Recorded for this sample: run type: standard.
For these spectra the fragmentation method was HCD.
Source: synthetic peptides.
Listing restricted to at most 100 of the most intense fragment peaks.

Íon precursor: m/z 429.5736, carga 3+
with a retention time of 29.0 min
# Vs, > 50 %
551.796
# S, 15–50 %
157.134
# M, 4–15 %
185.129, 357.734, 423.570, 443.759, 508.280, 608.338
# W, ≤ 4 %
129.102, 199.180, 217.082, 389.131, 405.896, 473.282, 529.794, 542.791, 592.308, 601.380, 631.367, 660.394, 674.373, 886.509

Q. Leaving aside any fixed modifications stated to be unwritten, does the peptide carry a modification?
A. No, none to report.

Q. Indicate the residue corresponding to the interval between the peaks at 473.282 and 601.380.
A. Delta = 128.098; match: lysine (K) (residue mass 128.095).

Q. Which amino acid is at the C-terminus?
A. Arginine [R].

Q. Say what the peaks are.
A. 473.28 = y4, 601.38 = y5, 357.73 = y6^2+, 886.51 = y8, 443.76 = y8^2+, 508.28 = y9^2+, 551.80 = y10^2+, 608.34 = y11^2+, 405.90 = y11^3+, 185.13 = b2, 542.79 = y10-H2O^2+, 157.13 = a2, 423.57 = precursor-H2O^3+, 217.08 = internal SE, 389.13 = internal SEGD

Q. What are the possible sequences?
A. ALSEGDLKNAIR
Estimated probability: 99%